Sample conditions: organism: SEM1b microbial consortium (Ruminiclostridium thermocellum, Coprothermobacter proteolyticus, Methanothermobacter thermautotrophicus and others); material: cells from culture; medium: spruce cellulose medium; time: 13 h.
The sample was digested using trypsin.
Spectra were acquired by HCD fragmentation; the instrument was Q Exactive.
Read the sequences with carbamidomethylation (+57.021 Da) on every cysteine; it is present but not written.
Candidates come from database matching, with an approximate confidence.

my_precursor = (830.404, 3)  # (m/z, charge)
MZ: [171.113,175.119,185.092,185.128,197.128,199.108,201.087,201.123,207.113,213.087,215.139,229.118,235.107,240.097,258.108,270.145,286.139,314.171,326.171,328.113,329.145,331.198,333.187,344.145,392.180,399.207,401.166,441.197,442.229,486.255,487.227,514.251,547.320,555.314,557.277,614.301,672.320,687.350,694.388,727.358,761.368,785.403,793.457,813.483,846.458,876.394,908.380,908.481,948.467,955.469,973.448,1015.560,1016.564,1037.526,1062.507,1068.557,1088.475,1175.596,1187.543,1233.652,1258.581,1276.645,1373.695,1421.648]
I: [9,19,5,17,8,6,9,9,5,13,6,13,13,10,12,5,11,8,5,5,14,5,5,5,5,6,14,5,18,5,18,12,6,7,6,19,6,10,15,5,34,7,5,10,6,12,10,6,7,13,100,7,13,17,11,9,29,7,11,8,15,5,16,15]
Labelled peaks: y1 +R = 175.119 | y3 +SH = 399.207 | y5 +SA = 557.277 | y6 +G = 614.301 | y7 +F = 761.368 | y8 +D = 876.394 | y9 +P = 973.448 | y9++ = 487.227 | y10 +D = 1088.475 | y11 +V = 1187.543 | y12 +A = 1258.581 | y13 +Y = 1421.648 | b2 +IA = 185.128 | b3 +E = 314.171 | b4 +Q = 442.229 | b5 +I = 555.314 | b7 +GD = 727.358 | b9 +ID = 955.469 | b10 +I = 1068.557 | int(IG) = 171.113 | int(DP-CO) = 185.092 | int(AE) = 201.087 | int(DI-CO) = 201.123 | int(YA-CO) = 207.113 | int(DP) = 213.087 | int(DI) = 229.118 | int(YA) = 235.107 | int(EQ-H2O) = 240.097 | int(EQ) = 258.108 | int(IGD) = 286.139 | int(DPD) = 328.113 | int(AEQ) = 329.145 | int(DID) = 344.145 | int(DIY) = 392.180 | int(GDID) = 401.166
Top hit: IAEQIGDIDIYAVDPDFGSASHR (99%)
Modifications: none
Explained intensity: 69%
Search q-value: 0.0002
Protein's organism: Methanothermobacter thermautotrophicus
Residues whose order the peaks leave open: I1-A2, G6-D7, I8-D9, S19-A20, S21-H22